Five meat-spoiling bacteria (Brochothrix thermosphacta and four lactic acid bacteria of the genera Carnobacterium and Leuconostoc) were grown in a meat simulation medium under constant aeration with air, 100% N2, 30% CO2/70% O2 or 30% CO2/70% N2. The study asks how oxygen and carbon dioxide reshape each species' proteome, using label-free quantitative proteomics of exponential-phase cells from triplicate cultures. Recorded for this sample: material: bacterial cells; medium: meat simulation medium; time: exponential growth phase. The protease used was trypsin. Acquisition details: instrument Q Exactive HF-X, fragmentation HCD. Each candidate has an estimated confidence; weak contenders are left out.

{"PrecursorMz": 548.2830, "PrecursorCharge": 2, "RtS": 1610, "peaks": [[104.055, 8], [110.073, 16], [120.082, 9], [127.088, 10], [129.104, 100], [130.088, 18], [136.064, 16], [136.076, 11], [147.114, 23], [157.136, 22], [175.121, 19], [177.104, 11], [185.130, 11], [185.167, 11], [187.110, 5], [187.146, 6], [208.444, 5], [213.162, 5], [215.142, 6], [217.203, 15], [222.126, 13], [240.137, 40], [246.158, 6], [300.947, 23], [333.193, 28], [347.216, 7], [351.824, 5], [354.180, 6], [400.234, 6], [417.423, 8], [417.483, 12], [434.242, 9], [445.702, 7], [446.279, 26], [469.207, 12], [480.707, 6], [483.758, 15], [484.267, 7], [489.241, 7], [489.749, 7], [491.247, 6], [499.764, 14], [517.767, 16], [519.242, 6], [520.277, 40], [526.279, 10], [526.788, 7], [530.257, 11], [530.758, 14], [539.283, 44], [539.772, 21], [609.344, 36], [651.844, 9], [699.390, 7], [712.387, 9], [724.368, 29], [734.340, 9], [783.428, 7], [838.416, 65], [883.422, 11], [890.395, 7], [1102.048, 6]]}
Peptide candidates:
1. EKNDYISAR 99%
Formula: C46H74N14O17 | Calculated mass: 1094.5356 Da | Error: +14.4 ppm | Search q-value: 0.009 | Neutral mass: 1094.551 Da | Residues the ladder does not order: none
Identified fragments:
* 136.076 = imm Y
* 175.121 = y1
* 240.137 = b2-H2O
* 246.158 = y2
* 333.193 = y3
* 354.180 = b3-H2O
* 446.279 = y4
* 469.207 = b4-H2O
* 483.758 = y8^2+
* 539.283 = precursor-H2O^2+
* 539.772 = precursor-NH3^2+
* 609.344 = y5
* 724.368 = y6
* 838.416 = y7